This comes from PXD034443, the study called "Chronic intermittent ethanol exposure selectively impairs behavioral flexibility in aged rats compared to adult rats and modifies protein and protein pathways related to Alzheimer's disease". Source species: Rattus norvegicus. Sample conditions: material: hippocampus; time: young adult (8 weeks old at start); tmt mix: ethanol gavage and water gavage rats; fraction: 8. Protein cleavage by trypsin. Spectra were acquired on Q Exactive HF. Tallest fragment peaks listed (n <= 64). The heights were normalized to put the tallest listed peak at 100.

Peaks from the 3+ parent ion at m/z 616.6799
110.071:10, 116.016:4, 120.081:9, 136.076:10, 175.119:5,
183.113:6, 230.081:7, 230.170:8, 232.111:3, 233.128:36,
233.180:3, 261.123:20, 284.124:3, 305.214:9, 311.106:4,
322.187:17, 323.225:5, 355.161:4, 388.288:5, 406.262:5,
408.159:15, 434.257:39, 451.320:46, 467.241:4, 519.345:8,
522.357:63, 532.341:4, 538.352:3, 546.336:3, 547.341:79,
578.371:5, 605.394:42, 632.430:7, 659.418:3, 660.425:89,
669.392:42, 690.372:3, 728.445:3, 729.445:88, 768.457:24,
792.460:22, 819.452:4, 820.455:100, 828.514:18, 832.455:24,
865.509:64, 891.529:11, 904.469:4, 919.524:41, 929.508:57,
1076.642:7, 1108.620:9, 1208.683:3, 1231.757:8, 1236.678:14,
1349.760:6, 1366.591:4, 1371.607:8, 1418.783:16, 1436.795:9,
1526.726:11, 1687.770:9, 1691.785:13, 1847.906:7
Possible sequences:
  [TMTpro]-ELIC[Carbamidomethyl]VPYM[Oxidation]AK[TMTpro] - 50%
  [TMTpro]-EIIC[Carbamidomethyl]VPYM[Oxidation]AK[TMTpro] - 50%
I/L variants: identical fragment masses.
Observed mass: 1847.018 Da
Interpreted peaks for the first candidate: 820.455 b4, 660.425 b3, 547.341 b2, 865.509 y5-CH4SO, 522.357 y2, 929.508 y5, 451.320 y1, 605.394 y3-CH4SO, 669.392 y3, 919.524 b5, 434.257 b1, 233.128 internal PY-CO, 768.457 y4-CH4SO, 832.455 y4, 792.460 a4, 261.123 internal PY, 408.159 internal PYM[Oxidation], 891.529 a5, 136.076 Y immonium, 305.214 tag ion, 519.345 a2, 632.430 a3, 406.262 a1, 311.106 internal YM[Oxidation]